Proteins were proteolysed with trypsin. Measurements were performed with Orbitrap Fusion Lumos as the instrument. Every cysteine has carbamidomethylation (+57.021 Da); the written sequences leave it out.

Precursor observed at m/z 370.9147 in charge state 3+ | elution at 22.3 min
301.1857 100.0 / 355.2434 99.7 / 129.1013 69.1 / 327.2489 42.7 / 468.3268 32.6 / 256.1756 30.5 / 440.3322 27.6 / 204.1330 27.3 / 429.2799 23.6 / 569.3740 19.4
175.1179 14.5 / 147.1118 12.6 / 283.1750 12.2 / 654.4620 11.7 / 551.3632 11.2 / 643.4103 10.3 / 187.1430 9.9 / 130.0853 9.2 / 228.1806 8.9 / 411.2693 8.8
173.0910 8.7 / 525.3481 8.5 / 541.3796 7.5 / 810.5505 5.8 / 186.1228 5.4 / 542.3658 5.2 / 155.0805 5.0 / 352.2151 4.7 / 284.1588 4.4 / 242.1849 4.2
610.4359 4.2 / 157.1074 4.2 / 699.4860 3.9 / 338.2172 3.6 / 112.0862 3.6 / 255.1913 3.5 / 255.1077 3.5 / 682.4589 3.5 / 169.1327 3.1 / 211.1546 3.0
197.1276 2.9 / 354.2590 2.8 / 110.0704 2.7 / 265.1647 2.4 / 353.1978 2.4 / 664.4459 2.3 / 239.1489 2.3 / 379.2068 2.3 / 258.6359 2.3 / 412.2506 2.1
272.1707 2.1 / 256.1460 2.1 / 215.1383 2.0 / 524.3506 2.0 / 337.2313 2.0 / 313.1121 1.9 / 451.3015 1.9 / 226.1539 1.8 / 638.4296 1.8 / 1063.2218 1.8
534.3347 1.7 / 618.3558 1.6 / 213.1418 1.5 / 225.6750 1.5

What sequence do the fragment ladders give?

The precursor appears at m/z 370.9147 with charge 3+; its neutral mass is 1109.722 Da.

Beginning at water plus a proton (19.018), read the y ions from the C-terminus:
y1 147.1118: +128.0940 = K
y2 204.1330: +57.0212 = G
y3 301.1857: +97.0527 = P
y4 429.2799: +128.0942 = K
y5 542.3658: +113.0859 = L/I
y6 643.4103: +101.0445 = T
What is left from the last y ion to MH+: 467.32 = a stretch that the mass alone does not identify

b series, N-terminal residue first, counted from a proton (1.007):
b2 256.1756: +255.1683 = tentatively R + V, order unknown
b3 355.2434: +99.0678 = V
b4 468.3268: +113.0834 = L/I
b5 569.3740: +101.0472 = T
b6 682.4589: +113.0849 = L/I
b7 810.5505: +128.0916 = K
From the last b ion to the whole peptide (MH+ - H2O): 282.17 = a stretch that the mass alone does not identify

From these steps alone: [255.1683]VLTLKPGK. Any L could be I.

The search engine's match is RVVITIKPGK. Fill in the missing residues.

255.1683 = RV (calculated 255.170)
The peptide's calculated mass is 1109.728 Da.

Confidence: 0.99
Ions assigned:
301.1857,y3
355.2434,b3
129.1013,y1-H2O
327.2489,a3
468.3268,b4
256.1756,b2
440.3322,a4
204.1330,y2
429.2799,y4
569.3740,b5
147.1118,y1
283.1750,y3-H2O
654.4620,a6
551.3632,b5-H2O
643.4103,y6
187.1430,internal IT-CO
130.0853,y1-NH3
228.1806,a2
411.2693,y4-H2O
541.3796,a5
810.5505,b7
186.1228,y2-H2O
542.3658,y5
155.0805,internal PG
284.1588,y3-NH3
242.1849,internal IK
338.2172,b3-NH3
112.0862,imm. R-NH3
682.4589,b6
197.1276,internal IT-H2O
664.4459,b6-H2O
239.1489,b2-NH3
412.2506,y4-NH3
215.1383,internal IT
337.2313,b3-H2O
451.3015,b4-NH3
226.1539,b4-NH3++